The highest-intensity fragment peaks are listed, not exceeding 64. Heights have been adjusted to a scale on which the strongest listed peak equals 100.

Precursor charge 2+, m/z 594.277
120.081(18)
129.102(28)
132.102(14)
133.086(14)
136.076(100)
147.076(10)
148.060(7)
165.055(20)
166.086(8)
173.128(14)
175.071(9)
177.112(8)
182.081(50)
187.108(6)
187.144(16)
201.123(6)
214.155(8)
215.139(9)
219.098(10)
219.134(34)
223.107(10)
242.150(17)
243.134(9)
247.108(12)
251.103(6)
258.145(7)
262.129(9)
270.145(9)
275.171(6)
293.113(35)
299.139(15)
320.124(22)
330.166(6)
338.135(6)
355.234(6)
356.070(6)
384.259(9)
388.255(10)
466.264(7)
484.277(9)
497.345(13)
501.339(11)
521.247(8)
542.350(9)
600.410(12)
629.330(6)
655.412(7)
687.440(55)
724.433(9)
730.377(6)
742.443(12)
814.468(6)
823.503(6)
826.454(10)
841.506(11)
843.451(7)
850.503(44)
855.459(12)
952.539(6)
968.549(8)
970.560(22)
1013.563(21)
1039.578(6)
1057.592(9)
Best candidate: QIIEYTEEY
Posterior probability: 0.99
Modified residues: none; Chemical formula: C54H78N10O20; Calculated monoisotopic mass: 1186.5394 Da; Bonds covered: 4 of 8; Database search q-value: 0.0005; From protein: Cytochrome P450 4V2 (CYP4V2, Q6ZWL3); Location: 76-84; Protein's organism: Homo sapiens; Measured neutral mass: 1186.539 Da; Order not fixed by the main ion series: Q1-I2, Y5-E8
Labelled peaks: 182.081 -> y1, 242.150 -> b2, 355.234 -> b3, 484.277 -> b4, 293.113 -> y2-H2O, 466.264 -> b4-H2O, 629.330 -> b5-H2O, 730.377 -> b6-H2O, 214.155 -> a2, 136.076 -> immonium Y

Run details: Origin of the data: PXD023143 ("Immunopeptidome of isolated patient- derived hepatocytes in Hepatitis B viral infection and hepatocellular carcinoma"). Sample from Homo sapiens. Sample details: extract: HLA-I bound peptides (immunoprecipitation). No digest: the peptides were measured without adding a protease. Setup: Orbitrap Fusion Lumos, HCD.